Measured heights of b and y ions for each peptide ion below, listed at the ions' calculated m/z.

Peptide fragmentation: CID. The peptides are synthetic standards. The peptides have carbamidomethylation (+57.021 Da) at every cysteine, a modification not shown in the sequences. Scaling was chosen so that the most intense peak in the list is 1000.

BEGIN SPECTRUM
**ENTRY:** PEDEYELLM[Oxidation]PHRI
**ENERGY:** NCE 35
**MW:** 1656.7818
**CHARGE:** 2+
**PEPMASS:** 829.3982
288.203 52 <y2>; 342.130 124 <b3>; 391.721 52 <y6²⁺>; 425.262 41 <y3>; 471.172 124 <b4>;
522.315 1000 <y4>; 634.235 82 <b5>; 658.837 52 <y10²⁺>; 669.350 474 <y5>; 685.800 21 <b11²⁺>;
716.350 186 <y11²⁺>; 763.278 825 <b6>; 780.872 134 <y12²⁺>; 782.434 309 <y6>; 876.362 175 <b7>;
895.518 227 <y7>; 989.446 227 <b8>; 1024.561 217 <y8>; 1136.482 351 <b9>; 1187.624 144 <y9>;
1316.667 41 <y10>; 1370.593 103 <b11>; 1431.694 41 <y11>
END SPECTRUM

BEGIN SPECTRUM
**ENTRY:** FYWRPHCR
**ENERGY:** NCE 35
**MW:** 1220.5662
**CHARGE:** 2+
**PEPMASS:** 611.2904
175.119 30 <y1>; 285.134 30 <y4²⁺>; 311.139 80 <b2>; 327.163 20 <b4²⁺>; 335.150 70 <y2>;
363.185 30 <y5²⁺>; 444.219 20 <b6²⁺>; 456.224 100 <y6²⁺>; 472.209 40 <y3>; 497.218 40 <b3>;
524.234 90 <b7²⁺>; 537.756 60 <y7²⁺>; 569.261 1000 <y4>; 653.319 410 <b4>; 725.362 20 <y5>;
750.372 20 <b5>; 887.431 180 <b6>; 911.442 10 <y6>; 1047.462 100 <b7>
END SPECTRUM

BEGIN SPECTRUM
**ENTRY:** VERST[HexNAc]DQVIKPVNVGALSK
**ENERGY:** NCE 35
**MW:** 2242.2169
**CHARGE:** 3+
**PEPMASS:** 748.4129
234.145 30 <y2>; 347.229 20 <y3>; 385.219 10 <b3>; 418.266 10 <y4>; 442.764 60 <y9²⁺>;
475.287 40 <y5>; 506.811 130 <y10²⁺>; 563.353 20 <y11²⁺>; 574.356 40 <y6>; 612.887 20 <y12²⁺>;
676.917 360 <y13²⁺>; 688.399 200 <y7>; 728.886 30 <b11²⁺>; 734.430 20 <y14²⁺>; 787.467 30 <y8>;
835.441 20 <b13²⁺>; 884.520 1000 <y9>; 886.494 130 <y15²⁺>; 891.405 230 <b6>; 913.486 10 <b15²⁺>;
930.010 20 <y16²⁺>; 949.005 50 <b16²⁺>; 1005.547 10 <b17²⁺>; 1008.060 10 <y17²⁺>; 1012.615 370 <y10>;
1019.464 40 <b7>; 1049.063 30 <b18²⁺>; 1118.532 100 <b8>; 1125.699 90 <y11>; 1224.767 10 <y12>;
1231.616 190 <b9>; 1352.826 50 <y13>; 1359.711 40 <b10>
END SPECTRUM

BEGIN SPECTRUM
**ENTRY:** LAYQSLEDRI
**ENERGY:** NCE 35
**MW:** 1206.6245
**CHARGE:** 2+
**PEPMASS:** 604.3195
185.128 40 <b2>; 288.203 60 <y2>; 348.192 100 <b3>; 403.230 180 <y3>; 430.727 30 <y7²⁺>;
476.250 180 <b4>; 512.259 1000 <y8²⁺>; 532.273 410 <y4>; 538.772 970 <b9²⁺>; 547.777 100 <y9²⁺>;
563.282 100 <b5>; 645.357 270 <y5>; 676.366 110 <b6>; 732.389 940 <y6>; 805.409 80 <b7>;
860.447 340 <y7>; 920.436 40 <b8>; 1023.511 310 <y8>; 1076.537 40 <b9>; 1094.548 50 <y9>
END SPECTRUM

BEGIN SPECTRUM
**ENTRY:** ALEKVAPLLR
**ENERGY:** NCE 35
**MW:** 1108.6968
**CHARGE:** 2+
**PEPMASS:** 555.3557
175.119 30 <y1>; 185.128 80 <b2>; 288.203 20 <y2>; 314.171 70 <b3>; 398.774 220 <y7²⁺>;
411.758 20 <b8²⁺>; 442.266 150 <b4>; 463.295 210 <y8²⁺>; 498.340 430 <y4>; 519.837 110 <y9²⁺>;
541.334 370 <b5>; 569.377 1000 <y5>; 612.372 160 <b6>; 668.445 1000 <y6>; 796.540 240 <y7>;
822.508 30 <b8>; 925.583 120 <y8>; 935.592 60 <b9>
END SPECTRUM

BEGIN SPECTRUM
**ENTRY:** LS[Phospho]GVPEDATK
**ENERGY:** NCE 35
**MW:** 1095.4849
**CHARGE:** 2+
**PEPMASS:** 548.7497
281.090 30 <b2>; 319.198 30 <y3>; 330.664 20 <y6²⁺>; 408.709 160 <y8²⁺>; 434.225 30 <y4>;
437.180 450 <b4>; 660.320 1000 <y6>; 663.275 10 <b6>; 759.388 10 <y7>; 778.302 10 <b7>;
816.410 50 <y8>; 983.408 10 <y9>
END SPECTRUM

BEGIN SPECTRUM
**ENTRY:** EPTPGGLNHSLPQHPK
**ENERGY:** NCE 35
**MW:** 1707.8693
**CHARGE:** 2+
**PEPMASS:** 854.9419
244.166 40 <y2>; 328.150 30 <b3>; 381.224 140 <y3>; 425.203 20 <b4>; 472.259 50 <y8²⁺>;
482.225 10 <b5>; 495.736 20 <b10²⁺>; 509.283 20 <y4>; 529.281 20 <y9²⁺>; 539.246 50 <b6>;
552.278 40 <b11²⁺>; 585.823 20 <y10²⁺>; 600.804 10 <b12²⁺>; 606.336 890 <y5>; 614.333 40 <y11²⁺>;
642.844 70 <y12²⁺>; 652.330 50 <b7>; 691.370 1000 <y13²⁺>; 719.420 210 <y6>; 733.363 990 <b14²⁺>;
741.894 600 <y14²⁺>; 766.373 30 <b8>; 781.889 490 <b15²⁺>; 790.421 640 <y15²⁺>; 806.452 300 <y7>;
903.432 80 <b9>; 943.511 190 <y8>; 990.464 170 <b10>; 1057.554 210 <y9>; 1103.548 320 <b11>;
1170.638 50 <y10>; 1227.659 40 <y11>; 1284.681 50 <y12>; 1328.659 60 <b13>; 1381.734 110 <y13>;
1465.718 140 <b14>; 1562.771 40 <b15>
END SPECTRUM

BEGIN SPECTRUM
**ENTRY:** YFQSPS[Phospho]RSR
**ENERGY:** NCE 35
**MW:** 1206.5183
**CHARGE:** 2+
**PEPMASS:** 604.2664
175.119 60 <y1>; 262.151 560 <y2>; 293.129 30 <y4²⁺>; 311.139 290 <b2>; 341.655 50 <y5²⁺>;
385.171 60 <y6²⁺>; 418.252 860 <y3>; 439.198 390 <b3>; 449.201 150 <y7²⁺>; 473.695 210 <b7²⁺>;
517.211 100 <b8²⁺>; 522.735 550 <y8²⁺>; 526.230 480 <b4>; 585.250 270 <y4>; 623.282 30 <b5>;
682.303 760 <y5>; 769.335 1000 <y6>; 790.281 110 <b6>; 897.394 220 <y7>; 946.382 410 <b7>;
1033.414 90 <b8>; 1044.462 20 <y8>
END SPECTRUM